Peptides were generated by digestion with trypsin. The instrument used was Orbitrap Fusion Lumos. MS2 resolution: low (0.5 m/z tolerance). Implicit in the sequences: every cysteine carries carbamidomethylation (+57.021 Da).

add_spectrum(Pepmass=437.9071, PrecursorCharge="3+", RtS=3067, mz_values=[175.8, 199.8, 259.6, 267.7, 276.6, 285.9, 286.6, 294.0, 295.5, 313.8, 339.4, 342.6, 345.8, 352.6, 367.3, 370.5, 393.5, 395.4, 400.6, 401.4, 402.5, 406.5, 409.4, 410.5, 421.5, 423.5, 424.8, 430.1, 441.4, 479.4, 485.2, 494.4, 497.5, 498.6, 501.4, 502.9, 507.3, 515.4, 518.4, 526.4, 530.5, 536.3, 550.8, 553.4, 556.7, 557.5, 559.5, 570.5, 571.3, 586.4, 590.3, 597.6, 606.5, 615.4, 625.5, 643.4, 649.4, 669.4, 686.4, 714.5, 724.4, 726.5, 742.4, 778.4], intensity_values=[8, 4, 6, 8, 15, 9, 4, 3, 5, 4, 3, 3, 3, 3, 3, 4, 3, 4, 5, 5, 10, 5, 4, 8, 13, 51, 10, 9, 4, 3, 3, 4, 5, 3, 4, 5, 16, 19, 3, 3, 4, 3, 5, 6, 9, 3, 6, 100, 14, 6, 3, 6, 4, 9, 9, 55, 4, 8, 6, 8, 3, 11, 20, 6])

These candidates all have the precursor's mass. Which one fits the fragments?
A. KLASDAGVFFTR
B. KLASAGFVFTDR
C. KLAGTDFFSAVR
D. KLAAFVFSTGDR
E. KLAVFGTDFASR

Option A.

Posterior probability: 99%
Interpreted peaks:
m/z 570.5: y4
m/z 643.4: b7
m/z 423.5: y3
m/z 742.4: b8
m/z 515.4: b5
m/z 571.3: y4 isotope
m/z 726.5: y6
m/z 625.5: b7-H2O
m/z 285.9: y4^2+
m/z 669.4: y5
m/z 586.4: b6